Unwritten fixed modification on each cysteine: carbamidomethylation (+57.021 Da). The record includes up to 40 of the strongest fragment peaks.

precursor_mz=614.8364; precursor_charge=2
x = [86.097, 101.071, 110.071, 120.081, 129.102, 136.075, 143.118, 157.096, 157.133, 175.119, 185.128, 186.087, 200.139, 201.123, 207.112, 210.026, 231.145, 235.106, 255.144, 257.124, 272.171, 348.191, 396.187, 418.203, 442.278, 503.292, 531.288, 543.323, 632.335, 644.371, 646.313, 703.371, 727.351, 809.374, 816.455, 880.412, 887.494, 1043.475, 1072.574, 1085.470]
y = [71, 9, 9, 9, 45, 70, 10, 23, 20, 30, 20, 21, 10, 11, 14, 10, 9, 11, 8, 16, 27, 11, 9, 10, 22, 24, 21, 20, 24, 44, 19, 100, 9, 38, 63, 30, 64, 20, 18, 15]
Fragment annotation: 175.119: y1 +R; 503.292: y5; 632.335: y6 +E; 703.371: y7 +A; 816.455: y8 +I; 887.494: y9 +A; 1072.574: y11 +GQ; 157.096: b2 +GV; 396.187: b5-NH3; 129.102: a2; 157.133: AI-CO internal; 185.128: AI internal; 186.087: GQ internal; 257.124: GQA internal; 86.097: L/I immonium; 101.071: Q immonium
Proposed sequence: GVGQAIAESGLAR
Estimated confidence: very strong
Lower-ranked matches: n/a
Modified residues: none
Calculated mass: 1227.6571 Da
Mass error: +0.9 ppm
Explained intensity: 55%
Bonds covered: 7 of 12
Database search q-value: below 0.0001
Residues the ladder does not order: G1-V2, G3-Q4, S9-A12
Probably mixed in: TFHQGGVAGDDITTGLPR (3+, m/z 614.64): 272.171: y2; 442.278: y4; 543.323: y5; 644.371: y6; 727.351: b7

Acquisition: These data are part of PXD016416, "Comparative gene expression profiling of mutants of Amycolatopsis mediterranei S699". Species sampled: Amycolatopsis mediterranei S699. Sample details: material: cells. Enzyme: trypsin. Mass spectrometer: Q Exactive.